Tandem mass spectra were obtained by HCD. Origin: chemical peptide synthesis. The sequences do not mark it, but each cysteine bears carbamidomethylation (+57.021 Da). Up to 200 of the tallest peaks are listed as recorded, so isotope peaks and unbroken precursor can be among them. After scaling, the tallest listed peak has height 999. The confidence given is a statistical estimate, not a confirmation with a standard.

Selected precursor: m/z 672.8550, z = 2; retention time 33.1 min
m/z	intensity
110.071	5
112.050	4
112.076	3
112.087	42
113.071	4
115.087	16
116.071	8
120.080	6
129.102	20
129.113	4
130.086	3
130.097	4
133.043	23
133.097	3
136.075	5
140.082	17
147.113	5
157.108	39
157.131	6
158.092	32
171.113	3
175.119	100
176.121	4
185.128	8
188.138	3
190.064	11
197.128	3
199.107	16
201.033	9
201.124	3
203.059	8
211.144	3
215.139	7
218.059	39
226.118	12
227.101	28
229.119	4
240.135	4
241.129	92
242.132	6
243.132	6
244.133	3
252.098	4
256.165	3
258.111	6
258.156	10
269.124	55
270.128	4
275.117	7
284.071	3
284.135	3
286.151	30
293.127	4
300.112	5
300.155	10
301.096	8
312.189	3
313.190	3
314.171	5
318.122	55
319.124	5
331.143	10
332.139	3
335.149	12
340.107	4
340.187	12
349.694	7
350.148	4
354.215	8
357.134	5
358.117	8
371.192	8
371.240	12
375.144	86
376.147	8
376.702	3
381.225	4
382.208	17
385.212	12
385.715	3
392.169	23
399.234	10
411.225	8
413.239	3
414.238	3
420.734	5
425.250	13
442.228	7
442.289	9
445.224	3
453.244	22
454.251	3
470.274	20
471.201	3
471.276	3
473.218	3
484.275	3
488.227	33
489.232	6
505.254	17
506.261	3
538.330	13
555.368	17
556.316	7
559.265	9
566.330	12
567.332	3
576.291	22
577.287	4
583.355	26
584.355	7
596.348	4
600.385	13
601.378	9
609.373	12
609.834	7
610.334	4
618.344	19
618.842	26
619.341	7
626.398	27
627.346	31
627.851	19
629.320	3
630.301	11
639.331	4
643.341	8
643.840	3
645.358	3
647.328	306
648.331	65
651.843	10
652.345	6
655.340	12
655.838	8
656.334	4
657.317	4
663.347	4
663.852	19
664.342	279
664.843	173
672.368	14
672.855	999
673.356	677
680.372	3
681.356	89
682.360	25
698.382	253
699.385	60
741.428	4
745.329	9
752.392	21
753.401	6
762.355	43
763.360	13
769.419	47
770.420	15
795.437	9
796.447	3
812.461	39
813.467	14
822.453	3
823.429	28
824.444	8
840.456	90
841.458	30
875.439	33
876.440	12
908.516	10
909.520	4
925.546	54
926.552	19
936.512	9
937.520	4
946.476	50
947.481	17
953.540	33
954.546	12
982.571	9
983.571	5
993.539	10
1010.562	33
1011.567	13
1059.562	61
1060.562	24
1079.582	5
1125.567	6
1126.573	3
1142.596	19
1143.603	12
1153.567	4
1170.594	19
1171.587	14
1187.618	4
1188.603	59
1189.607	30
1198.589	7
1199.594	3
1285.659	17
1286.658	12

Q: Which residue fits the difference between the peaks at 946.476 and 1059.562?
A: Here the gap is 113.086, a match for leucine or isoleucine (L/I) with its residue mass of 113.084.

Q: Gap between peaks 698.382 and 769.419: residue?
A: The residue mass of alanine (A) is 71.037, which matches the gap of 71.037.

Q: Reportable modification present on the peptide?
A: The answer is no.

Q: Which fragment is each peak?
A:
prec++: 672.86
prec++ 13C: 673.36
y6+: 647.33
prec-NH3++: 664.34
b6+: 698.38
prec-NH3++ 13C: 664.84
y1+: 175.12
b8+: 840.46
b6-NH3+: 681.36
y3-NH3+: 375.14
y6+ 13C: 648.33
y10+: 1059.56
b6+ 13C: 699.39
y11+: 1188.60
y2-NH3+: 318.12
b2-NH3+: 269.12
a9+: 925.55
y9+: 946.48
b7+: 769.42
y7+: 762.36
R-NH3 immonium: 112.09
y1-H2O+: 157.11
int(GC): 218.06
a8+: 812.46
y8+: 875.44
b10+: 1010.56
b9+: 953.54
y4-NH3+: 488.23
y1-NH3+: 158.09
b2+: 286.15
y11+ 13C: 1189.61
b8+ 13C: 841.46
b8-NH3+: 823.43
b5+: 583.36
b6-NH3+ 13C: 682.36
y10+ 13C: 1060.56
C(cam) immonium: 133.04
y3+: 392.17
b4-NH3+: 453.24
y5+: 576.29
b7-NH3+: 752.39
b4+: 470.27
a11+: 1142.60
prec-H2O++: 663.85
a9+ 13C: 926.55
b11+: 1170.59
b3-NH3+: 382.21
y9+ 13C: 947.48
y4+: 505.25
b7+ 13C: 770.42
a8+ 13C: 813.47
y7+ 13C: 763.36
b10+ 13C: 1011.57
a3+: 371.24
b5-NH3+: 566.33
y8+ 13C: 876.44
b7++: 385.21
y2+: 335.15
a11+ 13C: 1143.60
b9+ 13C: 954.55
y6-NH3+: 630.30
int(GC-CO): 190.06
b3+: 399.23
b10-NH3+: 993.54
int(LGC): 331.14
a2+: 258.16
int(ALD): 300.16
y5-NH3+: 559.27
y7-NH3+: 745.33
a10+: 982.57
b9-NH3+: 936.51
int(LA): 185.13
int(ALDA): 371.19
y3-NH3+ 13C: 376.15
b5+ 13C: 584.36
b6++: 349.69
int(EL-CO): 215.14
b7-NH3+ 13C: 753.40
int(LA-CO): 157.13
y4-NH3+ 13C: 489.23
int(EL): 243.13
a10+ 13C: 983.57
b8++: 420.73
int(ELA): 314.17
y2-NH3+ 13C: 319.12
y1+ 13C: 176.12
b9-NH3+ 13C: 937.52
a7+: 741.43
a1+: 129.11
int(LD): 229.12
b11-NH3+: 1153.57
b2-NH3+ 13C: 270.13
b3-H2O+: 381.23
b11-NH3++: 577.29
b4-NH3+ 13C: 454.25
b7++ 13C: 385.72
int(AAL): 256.17
int(LALD): 413.24
b4+ 13C: 471.28
b6-H2O+: 680.37
b8-H2O+: 822.45
b7-NH3++: 376.70
b5-NH3+ 13C: 567.33
y4+ 13C: 506.26
int(LD-CO): 201.12
int(LG): 171.11

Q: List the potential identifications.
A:
1) RELALDAALGCR (99%)

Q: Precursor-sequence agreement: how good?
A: Since the calculated m/z is 672.8563, the error works out to -1.9 ppm.

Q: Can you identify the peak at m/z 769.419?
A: It is b7+ at m/z 769.419: the first 7 residues (RELALDA), charge 1+.

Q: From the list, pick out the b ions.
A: b2, b3, b4, b5, b6, b7, b8, b9, b10 and b11.